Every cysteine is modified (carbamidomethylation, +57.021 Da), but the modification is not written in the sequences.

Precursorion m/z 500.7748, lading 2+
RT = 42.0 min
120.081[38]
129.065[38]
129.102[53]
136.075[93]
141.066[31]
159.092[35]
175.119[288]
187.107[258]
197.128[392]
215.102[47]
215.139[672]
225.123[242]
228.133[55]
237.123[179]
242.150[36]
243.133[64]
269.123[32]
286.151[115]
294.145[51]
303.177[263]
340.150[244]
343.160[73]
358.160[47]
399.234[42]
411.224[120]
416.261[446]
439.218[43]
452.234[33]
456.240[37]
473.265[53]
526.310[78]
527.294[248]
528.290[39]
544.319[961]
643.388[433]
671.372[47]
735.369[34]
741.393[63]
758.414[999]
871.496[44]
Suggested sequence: ELDVQIQR (high, 99%)
Modified residues: none; Explained intensity: 82%; From protein: Coagulation factor XIII A chain (F13A1, P00488)
Fragment ions:
- y1, 175.119
- internal DV-CO, 187.107
- internal DV, 215.102
- a2, 215.139
- b2-H2O, 225.123
- internal VQ, 228.133
- internal QI, 242.150
- b2, 243.133
- y2-NH3, 286.151
- y2, 303.177
- b3-H2O, 340.150
- internal DVQ, 343.160
- b3, 358.160
- y3-NH3, 399.234
- y3, 416.261
- b4-H2O, 439.218
- y4-H2O, 526.310
- y4-NH3, 527.294
- y4, 544.319
- y5, 643.388
- y6-NH3, 741.393
- y6, 758.414
- y7, 871.496

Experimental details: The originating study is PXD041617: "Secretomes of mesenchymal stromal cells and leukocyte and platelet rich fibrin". The origin of the sample is Homo sapiens. The sample: material: L-PRF conditioned medium; extract: conditioned medium, 3 kDa ultrafiltration. For digestion, trypsin was used. Instrument: LTQ Orbitrap Elite, HCD.